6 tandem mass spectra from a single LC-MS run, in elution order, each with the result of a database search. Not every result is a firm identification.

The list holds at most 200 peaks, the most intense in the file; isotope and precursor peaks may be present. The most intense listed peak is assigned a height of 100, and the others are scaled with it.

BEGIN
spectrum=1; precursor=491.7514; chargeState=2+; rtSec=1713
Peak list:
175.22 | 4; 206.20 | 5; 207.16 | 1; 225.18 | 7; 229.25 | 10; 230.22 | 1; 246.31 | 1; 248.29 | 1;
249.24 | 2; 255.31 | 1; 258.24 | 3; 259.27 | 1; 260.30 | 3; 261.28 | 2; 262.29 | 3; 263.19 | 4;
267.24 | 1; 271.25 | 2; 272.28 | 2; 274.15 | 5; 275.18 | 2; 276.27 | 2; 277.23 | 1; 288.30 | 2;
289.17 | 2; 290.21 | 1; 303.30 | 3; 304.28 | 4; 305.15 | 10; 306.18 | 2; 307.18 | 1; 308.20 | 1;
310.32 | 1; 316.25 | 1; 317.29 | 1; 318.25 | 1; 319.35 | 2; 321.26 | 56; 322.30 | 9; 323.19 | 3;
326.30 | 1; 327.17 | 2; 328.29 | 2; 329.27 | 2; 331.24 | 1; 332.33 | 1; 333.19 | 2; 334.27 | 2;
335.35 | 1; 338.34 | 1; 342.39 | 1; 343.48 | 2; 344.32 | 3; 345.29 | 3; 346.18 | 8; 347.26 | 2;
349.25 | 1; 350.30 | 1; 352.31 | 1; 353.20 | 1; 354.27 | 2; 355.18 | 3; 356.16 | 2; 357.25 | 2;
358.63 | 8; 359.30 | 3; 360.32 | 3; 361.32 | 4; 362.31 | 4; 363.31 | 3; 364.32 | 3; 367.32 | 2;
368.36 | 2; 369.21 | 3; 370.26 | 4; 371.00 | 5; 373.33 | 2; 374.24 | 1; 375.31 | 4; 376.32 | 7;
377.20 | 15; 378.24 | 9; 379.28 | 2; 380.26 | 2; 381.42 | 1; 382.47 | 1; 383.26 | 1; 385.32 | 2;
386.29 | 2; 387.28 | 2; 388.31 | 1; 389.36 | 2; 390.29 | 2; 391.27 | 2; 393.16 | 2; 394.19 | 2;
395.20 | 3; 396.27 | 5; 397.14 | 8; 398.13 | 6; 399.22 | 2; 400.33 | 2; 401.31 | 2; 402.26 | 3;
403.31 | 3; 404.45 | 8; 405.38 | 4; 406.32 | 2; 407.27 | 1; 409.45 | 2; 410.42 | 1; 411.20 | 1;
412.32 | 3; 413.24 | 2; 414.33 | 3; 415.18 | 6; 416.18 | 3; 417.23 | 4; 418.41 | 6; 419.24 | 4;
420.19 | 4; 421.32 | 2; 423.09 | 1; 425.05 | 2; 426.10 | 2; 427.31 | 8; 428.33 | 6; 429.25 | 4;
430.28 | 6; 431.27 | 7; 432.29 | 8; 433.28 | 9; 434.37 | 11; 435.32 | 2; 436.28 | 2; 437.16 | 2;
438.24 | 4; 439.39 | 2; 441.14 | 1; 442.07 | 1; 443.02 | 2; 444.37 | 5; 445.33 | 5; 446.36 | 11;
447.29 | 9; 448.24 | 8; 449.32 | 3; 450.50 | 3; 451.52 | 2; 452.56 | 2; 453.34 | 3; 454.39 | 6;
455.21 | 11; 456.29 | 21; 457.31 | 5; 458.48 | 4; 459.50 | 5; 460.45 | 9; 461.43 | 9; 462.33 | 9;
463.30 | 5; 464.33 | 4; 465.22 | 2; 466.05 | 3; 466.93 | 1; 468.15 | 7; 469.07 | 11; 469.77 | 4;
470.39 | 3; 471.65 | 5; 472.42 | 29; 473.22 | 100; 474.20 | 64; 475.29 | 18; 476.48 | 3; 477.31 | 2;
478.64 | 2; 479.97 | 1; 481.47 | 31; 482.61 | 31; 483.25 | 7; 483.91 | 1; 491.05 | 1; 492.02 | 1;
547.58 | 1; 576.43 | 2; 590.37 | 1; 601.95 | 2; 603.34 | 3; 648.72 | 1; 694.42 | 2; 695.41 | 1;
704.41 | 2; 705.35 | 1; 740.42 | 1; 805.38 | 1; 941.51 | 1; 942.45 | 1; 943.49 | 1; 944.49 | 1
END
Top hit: unknown

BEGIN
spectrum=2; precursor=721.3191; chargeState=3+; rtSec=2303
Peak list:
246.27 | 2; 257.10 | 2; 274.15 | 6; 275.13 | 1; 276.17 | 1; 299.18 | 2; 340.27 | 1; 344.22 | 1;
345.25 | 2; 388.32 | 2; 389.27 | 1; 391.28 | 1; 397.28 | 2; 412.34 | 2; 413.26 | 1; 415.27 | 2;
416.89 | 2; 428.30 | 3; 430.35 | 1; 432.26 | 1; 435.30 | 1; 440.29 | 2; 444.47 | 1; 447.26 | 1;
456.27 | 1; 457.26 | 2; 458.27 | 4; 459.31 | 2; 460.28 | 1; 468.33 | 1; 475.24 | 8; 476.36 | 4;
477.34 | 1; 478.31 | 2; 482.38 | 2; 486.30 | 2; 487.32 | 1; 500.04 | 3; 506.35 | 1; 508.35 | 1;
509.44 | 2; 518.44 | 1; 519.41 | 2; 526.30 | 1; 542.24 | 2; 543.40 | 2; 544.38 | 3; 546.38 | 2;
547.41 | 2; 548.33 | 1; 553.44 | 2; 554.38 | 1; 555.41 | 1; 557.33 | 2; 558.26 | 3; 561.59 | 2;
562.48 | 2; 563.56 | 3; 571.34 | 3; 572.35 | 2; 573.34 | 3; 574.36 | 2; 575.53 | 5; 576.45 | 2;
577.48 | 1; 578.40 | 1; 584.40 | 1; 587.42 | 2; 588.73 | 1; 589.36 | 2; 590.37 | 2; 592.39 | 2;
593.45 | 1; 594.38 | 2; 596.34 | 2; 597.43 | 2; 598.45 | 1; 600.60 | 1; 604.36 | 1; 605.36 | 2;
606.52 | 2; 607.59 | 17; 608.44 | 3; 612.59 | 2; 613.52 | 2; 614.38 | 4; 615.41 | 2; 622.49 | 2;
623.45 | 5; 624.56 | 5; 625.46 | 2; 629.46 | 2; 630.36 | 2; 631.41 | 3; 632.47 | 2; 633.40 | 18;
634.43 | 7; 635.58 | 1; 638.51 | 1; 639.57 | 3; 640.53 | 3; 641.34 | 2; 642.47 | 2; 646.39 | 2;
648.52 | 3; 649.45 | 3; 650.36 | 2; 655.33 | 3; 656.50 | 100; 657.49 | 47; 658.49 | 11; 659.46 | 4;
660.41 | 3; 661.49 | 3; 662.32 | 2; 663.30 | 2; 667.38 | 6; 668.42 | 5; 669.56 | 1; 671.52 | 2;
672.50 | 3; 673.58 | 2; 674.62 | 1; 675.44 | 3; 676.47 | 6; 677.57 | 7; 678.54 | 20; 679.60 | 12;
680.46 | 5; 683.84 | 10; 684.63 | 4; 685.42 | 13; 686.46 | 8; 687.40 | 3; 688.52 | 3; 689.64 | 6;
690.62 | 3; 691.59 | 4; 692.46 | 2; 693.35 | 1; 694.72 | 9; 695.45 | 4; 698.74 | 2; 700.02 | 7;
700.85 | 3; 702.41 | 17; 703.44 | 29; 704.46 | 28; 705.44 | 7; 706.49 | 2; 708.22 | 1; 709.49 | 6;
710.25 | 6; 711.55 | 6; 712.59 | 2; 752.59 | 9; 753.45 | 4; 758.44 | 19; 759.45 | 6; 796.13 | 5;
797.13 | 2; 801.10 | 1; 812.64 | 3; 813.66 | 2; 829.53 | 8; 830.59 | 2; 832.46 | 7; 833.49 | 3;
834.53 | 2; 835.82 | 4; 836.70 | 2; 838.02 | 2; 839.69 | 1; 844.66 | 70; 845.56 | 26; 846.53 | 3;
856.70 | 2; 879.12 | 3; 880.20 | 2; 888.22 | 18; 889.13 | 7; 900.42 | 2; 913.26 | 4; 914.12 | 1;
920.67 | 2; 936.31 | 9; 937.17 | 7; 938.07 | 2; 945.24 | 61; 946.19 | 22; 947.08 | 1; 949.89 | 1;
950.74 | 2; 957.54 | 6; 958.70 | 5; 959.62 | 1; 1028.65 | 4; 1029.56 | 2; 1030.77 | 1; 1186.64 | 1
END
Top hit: LC(cam)NSPSPQM(ox)NGKPC(cam)EGE(me)AR - 0.50; else LC(cam)NSPSPQM(ox)NGKPC(cam)E(me)GEAR - 0.25
These differ only in where the modification sits.
Assigned peaks for the first candidate:
* 274.15 = b2
* 475.24 = b4
* 683.84 = y18^3
* 694.72 = y12-H2O^2
* 752.59 = y13^2
* 832.46 = y7
* 833.49 = y7 13C
* 844.66 = y15^2
* 888.22 = y16^2
* 936.31 = y17-H2O^2 or y17-NH3^2
* 945.24 = y17^2

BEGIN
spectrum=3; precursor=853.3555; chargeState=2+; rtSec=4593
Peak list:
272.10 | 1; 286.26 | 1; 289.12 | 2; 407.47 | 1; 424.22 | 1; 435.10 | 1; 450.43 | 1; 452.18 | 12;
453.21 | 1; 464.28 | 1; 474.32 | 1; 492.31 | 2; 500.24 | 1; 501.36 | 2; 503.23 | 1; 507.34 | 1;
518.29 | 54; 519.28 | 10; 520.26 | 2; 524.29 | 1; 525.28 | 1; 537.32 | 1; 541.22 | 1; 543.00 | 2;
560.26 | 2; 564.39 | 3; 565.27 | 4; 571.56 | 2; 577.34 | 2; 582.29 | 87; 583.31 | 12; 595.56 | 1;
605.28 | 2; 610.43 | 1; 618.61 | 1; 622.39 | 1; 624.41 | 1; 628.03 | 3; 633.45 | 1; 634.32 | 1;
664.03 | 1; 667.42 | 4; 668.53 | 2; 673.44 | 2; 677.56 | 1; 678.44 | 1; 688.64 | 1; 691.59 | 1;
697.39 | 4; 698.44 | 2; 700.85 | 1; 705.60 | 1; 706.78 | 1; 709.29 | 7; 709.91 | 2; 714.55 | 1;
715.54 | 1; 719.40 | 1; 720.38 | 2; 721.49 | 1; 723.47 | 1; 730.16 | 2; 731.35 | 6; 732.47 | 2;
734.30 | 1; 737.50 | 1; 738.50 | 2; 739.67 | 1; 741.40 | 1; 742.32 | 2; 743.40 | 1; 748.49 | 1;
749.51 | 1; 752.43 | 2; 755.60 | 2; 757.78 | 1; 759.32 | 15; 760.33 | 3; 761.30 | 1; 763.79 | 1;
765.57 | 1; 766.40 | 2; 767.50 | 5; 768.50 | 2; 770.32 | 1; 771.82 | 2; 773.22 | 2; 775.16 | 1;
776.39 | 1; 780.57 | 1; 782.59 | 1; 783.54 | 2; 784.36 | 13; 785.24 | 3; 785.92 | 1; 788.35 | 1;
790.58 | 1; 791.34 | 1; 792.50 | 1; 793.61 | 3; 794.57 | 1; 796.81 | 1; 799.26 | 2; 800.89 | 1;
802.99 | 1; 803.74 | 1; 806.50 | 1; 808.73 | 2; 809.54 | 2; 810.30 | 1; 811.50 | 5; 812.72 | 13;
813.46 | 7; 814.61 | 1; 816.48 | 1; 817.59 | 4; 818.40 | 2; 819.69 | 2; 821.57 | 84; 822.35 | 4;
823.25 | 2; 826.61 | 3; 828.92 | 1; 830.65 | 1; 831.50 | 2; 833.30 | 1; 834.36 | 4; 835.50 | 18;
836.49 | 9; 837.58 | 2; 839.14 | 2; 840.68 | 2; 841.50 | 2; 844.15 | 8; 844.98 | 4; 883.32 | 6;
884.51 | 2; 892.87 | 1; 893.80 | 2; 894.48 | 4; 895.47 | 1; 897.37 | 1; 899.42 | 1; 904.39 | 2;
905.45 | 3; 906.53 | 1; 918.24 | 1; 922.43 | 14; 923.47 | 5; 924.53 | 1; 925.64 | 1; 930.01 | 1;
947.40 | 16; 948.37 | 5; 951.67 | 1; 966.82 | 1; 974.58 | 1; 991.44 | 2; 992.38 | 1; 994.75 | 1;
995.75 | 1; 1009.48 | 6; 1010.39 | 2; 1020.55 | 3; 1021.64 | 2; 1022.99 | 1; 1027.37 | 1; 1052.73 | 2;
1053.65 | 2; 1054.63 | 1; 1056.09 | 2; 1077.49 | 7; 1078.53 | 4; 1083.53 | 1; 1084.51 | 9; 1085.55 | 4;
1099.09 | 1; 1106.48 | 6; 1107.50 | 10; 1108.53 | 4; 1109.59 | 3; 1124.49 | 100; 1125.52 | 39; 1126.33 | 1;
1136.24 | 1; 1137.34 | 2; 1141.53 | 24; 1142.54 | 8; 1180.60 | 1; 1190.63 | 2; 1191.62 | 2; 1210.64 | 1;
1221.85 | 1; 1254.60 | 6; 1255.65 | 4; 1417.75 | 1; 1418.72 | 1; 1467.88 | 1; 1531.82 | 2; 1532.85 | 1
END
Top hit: C(pam)NYLGHYSDPM(ox)YR - 0.60; else C(pam)NYLGHYSDP(ox)MYR - 0.10
These differ only in where the modification sits.
Assigned peaks for the first candidate:
* 289.12 = b2
* 452.18 = b3
* 453.21 = b3 13C
* 564.39 = y4-H2O
* 582.29 = y4
* 583.31 = y4 13C
* 697.39 = y5
* 698.44 = y5 13C
* 731.35 = a6
* 742.32 = b6-NH3
* 743.40 = b6-NH3 13C
* 759.32 = b6
* 760.33 = b6 13C
* 784.36 = y6
* 785.24 = y6 13C
* 894.48 = a7
* 905.45 = b7-NH3
* 906.53 = b7-NH3 13C
* 922.43 = b7
* 923.47 = b7 13C
* 947.40 = y7
* 948.37 = y7 13C
* 1009.48 = b8
* 1010.39 = b8 13C
* 1084.51 = y8
* 1085.55 = y8 13C
* 1106.48 = b9-H2O
* 1107.50 = b9-NH3
* 1108.53 = b9-NH3 13C
* 1124.49 = b9
* 1125.52 = b9 13C
* 1141.53 = y9
* 1142.54 = y9 13C
* 1254.60 = y10
* 1255.65 = y10 13C

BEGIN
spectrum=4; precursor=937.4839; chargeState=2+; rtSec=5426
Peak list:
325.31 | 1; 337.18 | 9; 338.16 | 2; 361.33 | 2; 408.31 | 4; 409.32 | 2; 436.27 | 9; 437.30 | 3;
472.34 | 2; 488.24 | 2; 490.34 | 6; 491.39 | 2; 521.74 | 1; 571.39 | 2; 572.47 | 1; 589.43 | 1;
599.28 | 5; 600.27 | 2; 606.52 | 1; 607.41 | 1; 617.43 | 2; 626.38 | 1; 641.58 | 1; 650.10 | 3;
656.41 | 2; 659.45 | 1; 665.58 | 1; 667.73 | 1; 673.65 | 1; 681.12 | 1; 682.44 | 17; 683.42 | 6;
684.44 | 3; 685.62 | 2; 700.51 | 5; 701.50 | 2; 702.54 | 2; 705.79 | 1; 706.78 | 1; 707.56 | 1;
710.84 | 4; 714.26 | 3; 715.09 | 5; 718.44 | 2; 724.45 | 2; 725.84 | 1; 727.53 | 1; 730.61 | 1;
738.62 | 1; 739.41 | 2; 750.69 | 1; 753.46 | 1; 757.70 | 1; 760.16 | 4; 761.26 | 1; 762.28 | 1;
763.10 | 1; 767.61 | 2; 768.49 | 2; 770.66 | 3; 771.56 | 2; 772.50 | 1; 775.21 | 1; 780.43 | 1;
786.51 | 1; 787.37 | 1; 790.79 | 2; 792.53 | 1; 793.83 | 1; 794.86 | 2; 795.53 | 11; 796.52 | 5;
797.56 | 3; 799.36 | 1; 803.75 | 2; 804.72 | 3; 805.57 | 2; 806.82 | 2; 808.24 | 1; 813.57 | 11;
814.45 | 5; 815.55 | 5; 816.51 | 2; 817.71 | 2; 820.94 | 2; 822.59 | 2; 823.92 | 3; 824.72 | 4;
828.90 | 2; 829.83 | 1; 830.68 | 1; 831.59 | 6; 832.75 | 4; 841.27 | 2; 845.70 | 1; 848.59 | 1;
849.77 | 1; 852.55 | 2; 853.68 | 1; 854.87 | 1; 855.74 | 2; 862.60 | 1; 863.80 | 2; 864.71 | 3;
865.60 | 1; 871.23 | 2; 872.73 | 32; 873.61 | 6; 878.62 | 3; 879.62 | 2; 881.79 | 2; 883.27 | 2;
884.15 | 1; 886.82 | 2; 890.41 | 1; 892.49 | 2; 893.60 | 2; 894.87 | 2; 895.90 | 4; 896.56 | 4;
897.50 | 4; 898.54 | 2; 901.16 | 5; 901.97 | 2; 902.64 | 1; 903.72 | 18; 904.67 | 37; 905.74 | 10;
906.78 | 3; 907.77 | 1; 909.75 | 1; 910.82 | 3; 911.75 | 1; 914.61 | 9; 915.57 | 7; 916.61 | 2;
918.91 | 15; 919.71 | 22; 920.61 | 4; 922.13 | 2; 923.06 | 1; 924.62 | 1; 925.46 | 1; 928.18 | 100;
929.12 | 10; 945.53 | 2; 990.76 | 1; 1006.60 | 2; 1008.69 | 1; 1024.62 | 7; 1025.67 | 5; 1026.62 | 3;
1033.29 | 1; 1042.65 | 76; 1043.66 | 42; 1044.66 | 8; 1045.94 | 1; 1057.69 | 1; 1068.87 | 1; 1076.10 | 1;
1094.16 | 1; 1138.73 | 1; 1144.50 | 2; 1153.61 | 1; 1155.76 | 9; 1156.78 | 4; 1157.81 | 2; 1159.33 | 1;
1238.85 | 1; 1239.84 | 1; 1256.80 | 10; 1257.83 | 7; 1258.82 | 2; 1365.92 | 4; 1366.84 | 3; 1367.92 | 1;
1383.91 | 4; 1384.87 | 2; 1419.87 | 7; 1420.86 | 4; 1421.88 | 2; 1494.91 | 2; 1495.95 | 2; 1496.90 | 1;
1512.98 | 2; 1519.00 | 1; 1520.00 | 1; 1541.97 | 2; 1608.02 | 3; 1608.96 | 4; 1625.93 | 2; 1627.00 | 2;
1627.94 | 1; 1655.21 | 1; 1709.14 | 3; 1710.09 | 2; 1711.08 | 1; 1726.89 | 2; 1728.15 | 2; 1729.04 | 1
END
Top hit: EPQVYTLPPSRDELTK as its M+1 isotope - 0.90
Assigned peaks:
* 337.18 = b3-H2O
* 436.27 = b4-H2O
* 490.34 = y4
* 491.39 = y4 13C
* 617.43 = b5
* 700.51 = b6-H2O
* 718.44 = b6
* 760.16 = y13^2
* 813.57 = b7-H2O or b14^2
* 872.73 = y15^2
* 928.18 = prec-H2O^2
* 945.53 = y8
* 1024.62 = y9-H2O
* 1042.65 = y9
* 1043.66 = y9 13C
* 1155.76 = y10
* 1156.78 = y10 13C
* 1256.80 = y11
* 1257.83 = y11 13C
* 1383.91 = b12
* 1384.87 = b12 13C
* 1419.87 = y12
* 1420.86 = y12 13C
* 1494.91 = b13-H2O
* 1608.96 = b14-NH3
* 1625.93 = b14
* 1627.00 = b14 13C

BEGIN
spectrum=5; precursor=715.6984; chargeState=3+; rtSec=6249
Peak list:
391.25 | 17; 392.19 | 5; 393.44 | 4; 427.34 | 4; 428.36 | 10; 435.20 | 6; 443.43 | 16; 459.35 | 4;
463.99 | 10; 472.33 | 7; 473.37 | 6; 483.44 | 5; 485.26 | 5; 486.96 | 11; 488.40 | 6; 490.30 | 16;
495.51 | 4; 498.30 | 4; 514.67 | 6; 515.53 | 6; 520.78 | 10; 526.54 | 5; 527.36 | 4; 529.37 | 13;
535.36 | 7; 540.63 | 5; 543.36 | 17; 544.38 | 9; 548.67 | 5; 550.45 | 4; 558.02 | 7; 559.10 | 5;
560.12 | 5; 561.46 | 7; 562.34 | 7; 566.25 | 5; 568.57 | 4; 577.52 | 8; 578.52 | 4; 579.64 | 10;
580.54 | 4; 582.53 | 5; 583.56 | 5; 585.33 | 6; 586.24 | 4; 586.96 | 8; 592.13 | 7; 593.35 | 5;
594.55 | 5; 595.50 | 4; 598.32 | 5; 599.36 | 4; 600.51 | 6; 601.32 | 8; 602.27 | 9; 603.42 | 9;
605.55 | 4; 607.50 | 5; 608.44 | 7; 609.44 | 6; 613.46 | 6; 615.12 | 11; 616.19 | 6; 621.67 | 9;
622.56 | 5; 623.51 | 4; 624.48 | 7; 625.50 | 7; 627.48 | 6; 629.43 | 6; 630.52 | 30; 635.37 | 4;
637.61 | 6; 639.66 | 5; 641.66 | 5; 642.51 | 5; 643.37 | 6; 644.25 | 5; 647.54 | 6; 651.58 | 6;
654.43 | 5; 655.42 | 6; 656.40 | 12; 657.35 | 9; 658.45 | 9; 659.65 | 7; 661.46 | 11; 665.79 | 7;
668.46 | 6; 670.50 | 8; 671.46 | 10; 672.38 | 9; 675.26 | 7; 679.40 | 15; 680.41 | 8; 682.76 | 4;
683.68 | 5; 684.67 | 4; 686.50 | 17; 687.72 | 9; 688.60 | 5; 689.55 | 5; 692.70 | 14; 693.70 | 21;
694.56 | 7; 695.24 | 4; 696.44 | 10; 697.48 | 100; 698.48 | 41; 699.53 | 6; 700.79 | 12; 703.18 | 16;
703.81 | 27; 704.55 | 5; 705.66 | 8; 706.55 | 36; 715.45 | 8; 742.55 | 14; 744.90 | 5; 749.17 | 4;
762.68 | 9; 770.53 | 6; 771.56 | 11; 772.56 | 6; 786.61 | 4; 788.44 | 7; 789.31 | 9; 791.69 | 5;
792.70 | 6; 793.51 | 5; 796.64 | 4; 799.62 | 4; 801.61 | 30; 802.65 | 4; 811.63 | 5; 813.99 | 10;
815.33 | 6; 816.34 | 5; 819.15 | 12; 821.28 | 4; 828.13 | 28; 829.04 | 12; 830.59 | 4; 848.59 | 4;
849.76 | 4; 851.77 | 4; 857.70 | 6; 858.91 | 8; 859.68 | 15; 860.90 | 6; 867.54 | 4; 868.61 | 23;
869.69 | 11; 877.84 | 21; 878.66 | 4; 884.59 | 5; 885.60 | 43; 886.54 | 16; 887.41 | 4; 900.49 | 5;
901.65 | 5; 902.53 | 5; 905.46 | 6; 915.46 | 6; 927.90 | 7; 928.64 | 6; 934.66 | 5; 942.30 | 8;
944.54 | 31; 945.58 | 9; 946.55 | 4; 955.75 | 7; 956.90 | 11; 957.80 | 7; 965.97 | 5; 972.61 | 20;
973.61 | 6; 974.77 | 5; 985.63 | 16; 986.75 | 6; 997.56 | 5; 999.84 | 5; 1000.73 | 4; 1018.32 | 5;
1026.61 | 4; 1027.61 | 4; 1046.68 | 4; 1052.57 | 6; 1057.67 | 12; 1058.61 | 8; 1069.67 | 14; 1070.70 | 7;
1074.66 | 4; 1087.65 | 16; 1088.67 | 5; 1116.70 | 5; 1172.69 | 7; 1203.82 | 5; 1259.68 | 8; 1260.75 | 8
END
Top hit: KADTNALTEIDSPANLVTDR as its M+1 isotope - 0.99
Assigned peaks:
* 391.25 = y3
* 392.19 = y3 13C
* 443.43 = y8^2
* 486.96 = y9^2
* 490.30 = y4
* 529.37 = b10^2
* 586.96 = b11^2
* 601.32 = b6
* 603.42 = y5
* 630.52 = b12^2
* 686.50 = a7
* 696.44 = b7-H2O
* 697.48 = b7-NH3
* 698.48 = b7-NH3 13C
* 819.15 = b16-H2O^2
* 828.13 = b16^2
* 868.61 = b17-H2O^2 or y8-NH3
* 885.60 = y8
* 886.54 = y8 13C
* 944.54 = b9
* 945.58 = b9 13C
* 972.61 = y9
* 973.61 = y9 13C
* 985.63 = b19^2
* 1057.67 = b10
* 1058.61 = b10 13C
* 1087.65 = y10
* 1088.67 = y10 13C
* 1172.69 = b11
* 1259.68 = b12
* 1260.75 = b12 13C

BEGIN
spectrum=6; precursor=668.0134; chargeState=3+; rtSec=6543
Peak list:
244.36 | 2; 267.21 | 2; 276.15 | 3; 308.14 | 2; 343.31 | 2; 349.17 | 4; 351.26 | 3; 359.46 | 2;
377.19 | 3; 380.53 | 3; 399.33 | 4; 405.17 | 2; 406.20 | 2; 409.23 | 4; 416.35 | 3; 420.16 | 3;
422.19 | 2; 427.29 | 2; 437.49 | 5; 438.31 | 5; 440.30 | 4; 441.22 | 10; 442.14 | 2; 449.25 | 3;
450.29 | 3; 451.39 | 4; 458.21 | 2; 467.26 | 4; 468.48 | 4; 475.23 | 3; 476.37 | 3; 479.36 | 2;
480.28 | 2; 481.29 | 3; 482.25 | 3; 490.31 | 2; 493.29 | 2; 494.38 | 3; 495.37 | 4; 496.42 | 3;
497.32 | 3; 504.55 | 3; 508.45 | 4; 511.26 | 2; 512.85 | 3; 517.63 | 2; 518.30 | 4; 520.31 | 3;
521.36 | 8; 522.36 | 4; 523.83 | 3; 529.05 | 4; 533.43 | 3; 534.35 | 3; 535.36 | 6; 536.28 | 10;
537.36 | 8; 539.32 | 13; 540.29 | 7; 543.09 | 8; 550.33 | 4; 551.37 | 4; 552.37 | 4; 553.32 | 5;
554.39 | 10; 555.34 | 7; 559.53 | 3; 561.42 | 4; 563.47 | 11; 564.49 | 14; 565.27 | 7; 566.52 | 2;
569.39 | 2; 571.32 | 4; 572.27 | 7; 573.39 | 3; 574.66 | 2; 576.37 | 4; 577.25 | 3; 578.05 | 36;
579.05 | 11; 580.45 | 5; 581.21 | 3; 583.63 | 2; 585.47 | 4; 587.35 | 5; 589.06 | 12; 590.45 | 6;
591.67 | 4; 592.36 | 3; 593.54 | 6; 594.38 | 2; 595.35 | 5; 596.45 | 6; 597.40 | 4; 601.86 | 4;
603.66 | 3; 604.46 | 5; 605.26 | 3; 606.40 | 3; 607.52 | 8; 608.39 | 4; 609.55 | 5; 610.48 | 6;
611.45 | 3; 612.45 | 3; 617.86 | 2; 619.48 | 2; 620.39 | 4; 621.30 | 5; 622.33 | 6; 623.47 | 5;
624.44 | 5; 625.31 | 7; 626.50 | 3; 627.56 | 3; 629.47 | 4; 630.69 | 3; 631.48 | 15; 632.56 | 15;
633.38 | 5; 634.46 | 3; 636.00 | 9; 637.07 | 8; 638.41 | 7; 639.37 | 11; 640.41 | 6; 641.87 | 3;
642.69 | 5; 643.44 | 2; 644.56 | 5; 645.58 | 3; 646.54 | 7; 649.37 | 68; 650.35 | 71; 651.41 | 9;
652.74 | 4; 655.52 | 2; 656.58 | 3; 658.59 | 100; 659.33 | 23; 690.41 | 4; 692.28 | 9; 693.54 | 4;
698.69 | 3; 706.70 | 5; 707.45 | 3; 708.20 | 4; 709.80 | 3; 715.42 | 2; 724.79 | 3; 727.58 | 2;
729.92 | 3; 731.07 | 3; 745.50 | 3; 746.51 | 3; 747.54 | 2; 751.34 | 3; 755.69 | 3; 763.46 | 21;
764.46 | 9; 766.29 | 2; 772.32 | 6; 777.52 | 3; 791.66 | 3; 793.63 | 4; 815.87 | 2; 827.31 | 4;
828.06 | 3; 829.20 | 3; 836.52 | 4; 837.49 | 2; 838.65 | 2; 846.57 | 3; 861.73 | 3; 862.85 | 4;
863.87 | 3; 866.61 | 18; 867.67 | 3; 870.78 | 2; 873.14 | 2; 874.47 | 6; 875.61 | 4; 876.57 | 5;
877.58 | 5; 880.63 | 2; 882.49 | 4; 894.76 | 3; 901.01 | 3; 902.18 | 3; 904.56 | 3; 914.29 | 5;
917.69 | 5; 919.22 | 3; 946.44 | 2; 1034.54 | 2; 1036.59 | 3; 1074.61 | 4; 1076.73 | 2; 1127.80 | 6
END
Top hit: unassigned

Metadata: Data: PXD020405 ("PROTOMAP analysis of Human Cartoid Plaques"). Taxonomy: Homo sapiens. Sample details: material: carotid atherosclerotic plaque tissue; clinical group: carotid atherosclerosis; method: SDS-PAGE in-gel tryptic digest, label-free LC-MS/MS; fraction: gel band 3. Proteolytic enzyme: trypsin. Ion dissociation was performed by CID. Fragment masses are of low resolution, good to about 0.5 m/z.